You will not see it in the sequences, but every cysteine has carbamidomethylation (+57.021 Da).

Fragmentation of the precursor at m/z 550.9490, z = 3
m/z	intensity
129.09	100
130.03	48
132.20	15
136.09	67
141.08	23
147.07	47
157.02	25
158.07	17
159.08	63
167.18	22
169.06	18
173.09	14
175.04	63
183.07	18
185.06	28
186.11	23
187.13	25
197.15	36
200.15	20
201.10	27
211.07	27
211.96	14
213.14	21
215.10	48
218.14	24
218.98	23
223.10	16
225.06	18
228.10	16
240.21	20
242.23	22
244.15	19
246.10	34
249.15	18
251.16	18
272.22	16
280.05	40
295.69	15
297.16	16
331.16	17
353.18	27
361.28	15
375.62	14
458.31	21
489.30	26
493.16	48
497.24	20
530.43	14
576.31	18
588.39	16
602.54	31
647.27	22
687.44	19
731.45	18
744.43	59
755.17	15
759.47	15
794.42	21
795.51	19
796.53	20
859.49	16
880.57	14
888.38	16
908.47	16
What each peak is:
147.07 → y_1 +K
218.14 → y_2 +A
331.16 → y_3 +I
588.39 → y_5 +KE
530.43 → y_9++
602.54 → y_11++ +GS
493.16 → y_13+++ +SW
175.04 → b_2 +SS
129.09 → y_1-H2O
200.15 → y_2-H2O
201.10 → y_2-NH3
157.02 → b_2-H2O
159.08 → W immonium
Likeliest peptide: SSSWGSTEQLKEIAK
Certainty: 99%
Formula: C71H115N19O26 | Error: -0.5 ppm | Explained intensity: 30% | Bonds covered: 7 of 14 | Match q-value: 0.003 | Source protein: Family with sequence similarity 117, member B (Fam117b, F1M8D5) | Position in protein: 266-280 | Protein's organism: Rattus norvegicus | Residues whose order the peaks leave open: S3-W4, G5-S6, T7-L10, K11-E12

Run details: Biological source: Rattus norvegicus. Sample details: material: cortical neuron lysate; time: 7 days in vitro; extract: GST-14-3-3 epsilon pull-down. The digesting enzyme was trypsin. Tandem mass spectra were obtained on Orbitrap Fusion. MS2 resolution: low (0.5 m/z tolerance).